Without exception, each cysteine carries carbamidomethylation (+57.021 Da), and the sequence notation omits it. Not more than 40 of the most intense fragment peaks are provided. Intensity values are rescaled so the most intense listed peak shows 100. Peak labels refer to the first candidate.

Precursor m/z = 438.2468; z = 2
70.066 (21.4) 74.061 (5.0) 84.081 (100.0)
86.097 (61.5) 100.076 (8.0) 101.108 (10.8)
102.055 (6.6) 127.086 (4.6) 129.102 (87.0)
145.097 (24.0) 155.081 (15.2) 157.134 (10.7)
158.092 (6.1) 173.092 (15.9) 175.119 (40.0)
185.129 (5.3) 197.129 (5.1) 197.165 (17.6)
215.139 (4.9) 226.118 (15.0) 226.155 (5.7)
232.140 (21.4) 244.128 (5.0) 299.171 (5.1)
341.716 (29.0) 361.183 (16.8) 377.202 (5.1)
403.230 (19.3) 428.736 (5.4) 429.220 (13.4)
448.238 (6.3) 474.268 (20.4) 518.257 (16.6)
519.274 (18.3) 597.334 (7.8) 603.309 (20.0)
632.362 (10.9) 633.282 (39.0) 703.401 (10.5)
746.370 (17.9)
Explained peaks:
| m/z | ion |
|---|---|
| 377.202 | y3 |
| 448.238 | y4 |
| 519.274 | y5 |
| 632.362 | y6 |
| 703.401 | y7 |
| 173.092 | b2 |
| 244.128 | b3 |
| 129.102 | y1-18 |
| 155.081 | b2-18 |
| 226.118 | b3-18 |
| 145.097 | a2 |
| 74.061 | Imm-T |
| 84.081 | Imm-K-17 |
| 86.097 | Imm-L/I |
| 101.108 | Imm-K |
| 102.055 | Imm-E |
Shortlist:
- ATALAATEK: confident
Chemical formula: C37H66N10O14
Explained intensity: 52%
Bonds covered: 5 of 8
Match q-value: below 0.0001
Protein: MarR-family transcriptional regulator (FRAAL5864, Q0RDH3)
Location: 127-135
Protein's organism: Frankia alni
Observed mass: 874.479 Da
Residues the ladder does not order: A1-T2, T7-K9
Apparently also in the isolation window: PKKDGAIEIEGR, 3+, precursor 438.25. Ions: y1 175.119, b2 226.155, y2 232.140, y3 361.183, y4 474.268, b6 597.334, y5 603.309

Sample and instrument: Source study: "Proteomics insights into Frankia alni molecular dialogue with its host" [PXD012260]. Biological source: Frankia alni ACN14a. Conditions of this sample: strain: ACN14a. Digestion: trypsin. Acquired on Q Exactive.